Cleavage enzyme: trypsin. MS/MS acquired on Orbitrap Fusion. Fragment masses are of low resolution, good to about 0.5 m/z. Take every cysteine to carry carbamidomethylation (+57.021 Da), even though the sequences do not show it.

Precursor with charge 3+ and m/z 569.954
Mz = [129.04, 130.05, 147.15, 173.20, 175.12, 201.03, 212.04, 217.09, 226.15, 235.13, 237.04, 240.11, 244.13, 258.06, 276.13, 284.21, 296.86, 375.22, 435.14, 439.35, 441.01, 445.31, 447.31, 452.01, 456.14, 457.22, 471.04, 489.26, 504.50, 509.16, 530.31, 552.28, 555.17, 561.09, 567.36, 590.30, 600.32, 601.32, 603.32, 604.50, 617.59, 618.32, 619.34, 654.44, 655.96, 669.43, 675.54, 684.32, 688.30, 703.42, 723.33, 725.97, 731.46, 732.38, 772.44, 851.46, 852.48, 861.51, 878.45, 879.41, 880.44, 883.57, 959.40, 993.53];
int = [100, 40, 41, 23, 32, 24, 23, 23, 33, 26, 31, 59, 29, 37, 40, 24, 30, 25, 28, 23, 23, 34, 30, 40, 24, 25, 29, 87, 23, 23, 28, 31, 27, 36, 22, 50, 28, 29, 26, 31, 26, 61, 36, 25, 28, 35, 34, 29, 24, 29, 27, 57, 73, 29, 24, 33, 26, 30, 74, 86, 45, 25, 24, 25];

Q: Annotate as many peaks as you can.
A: 147.15 (y1), 240.11 (b2-H2O), 258.06 (b2), 276.13 (y2), 375.22 (y3), 456.14 (b4-H2O), 457.22 (b4-NH3), 489.26 (y5), 561.09 (y10^2+), 600.32 (y6-H2O), 601.32 (b10-H2O^2+ or y6-NH3), 618.32 (y6), 675.54 (y12^2+), 684.32 (b6-H2O), 725.97 (y13^2+), 731.46 (y7), 732.38 (y7 M+1), 772.44 (b14-H2O^2+), 878.45 (y8), 959.40 (b8-H2O)

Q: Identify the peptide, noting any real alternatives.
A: EQTDLDKFIEGGVEK (99%)

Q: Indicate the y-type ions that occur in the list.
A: y1, y2, y3, y5, y6, y7, y8, y10, y12 and y13.

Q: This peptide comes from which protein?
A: Serine/threonine-protein kinase RIO2 (AT9943_LOCUS13319, A0A7G2EQ83), residues 322 to 336 (other genes whose proteins hold it: 4).

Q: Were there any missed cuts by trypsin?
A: 1, located after K7.